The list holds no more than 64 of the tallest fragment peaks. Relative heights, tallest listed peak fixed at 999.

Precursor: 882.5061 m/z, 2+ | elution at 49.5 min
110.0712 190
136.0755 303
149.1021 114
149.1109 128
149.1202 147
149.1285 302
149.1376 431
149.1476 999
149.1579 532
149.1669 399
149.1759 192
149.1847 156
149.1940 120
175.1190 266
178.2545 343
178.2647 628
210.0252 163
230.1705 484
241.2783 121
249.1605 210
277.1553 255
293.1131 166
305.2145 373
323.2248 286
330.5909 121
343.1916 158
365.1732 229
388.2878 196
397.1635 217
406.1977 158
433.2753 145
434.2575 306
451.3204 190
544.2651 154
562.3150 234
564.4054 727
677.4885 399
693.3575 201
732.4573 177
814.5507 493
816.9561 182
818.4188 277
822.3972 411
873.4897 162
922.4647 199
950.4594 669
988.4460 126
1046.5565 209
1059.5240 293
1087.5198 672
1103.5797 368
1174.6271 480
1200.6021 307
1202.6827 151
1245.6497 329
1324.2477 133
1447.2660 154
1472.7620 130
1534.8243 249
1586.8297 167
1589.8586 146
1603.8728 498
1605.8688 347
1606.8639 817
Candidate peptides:
1. (+304.21)-EQMEQHLK(+304.21)L 99%
Calculated mass: 1762.9897 Da | Error: +4.5 ppm | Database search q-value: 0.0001 | From protein: Medium-chain acyl-CoA ligase ACSF2, mitochondrial (Acsf2, Q8VCW8) | Taxon: Mus musculus | Precursor neutral mass: 1762.998 Da | Order not fixed by the main ion series: none
Peak labels: {"564.4054": "y2", "677.4885": "y3", "814.5507": "y4", "1202.6827": "y7", "434.2575": "b1", "562.3150": "b2", "693.3575": "b3", "822.3972": "b4", "950.4594": "b5", "1087.5198": "b6", "544.2651": "b6++", "1200.6021": "b7", "816.9561": "b8++", "922.4647": "a5", "1059.5240": "a6", "110.0712": "immonium H", "305.2145": "whole tag"}

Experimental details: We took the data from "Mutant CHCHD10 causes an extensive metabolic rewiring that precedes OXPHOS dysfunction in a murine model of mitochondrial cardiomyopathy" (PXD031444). The sample was prepared from Mus musculus. Proteolysis: trypsin. Data were collected with HCD fragmentation on Orbitrap Fusion Lumos.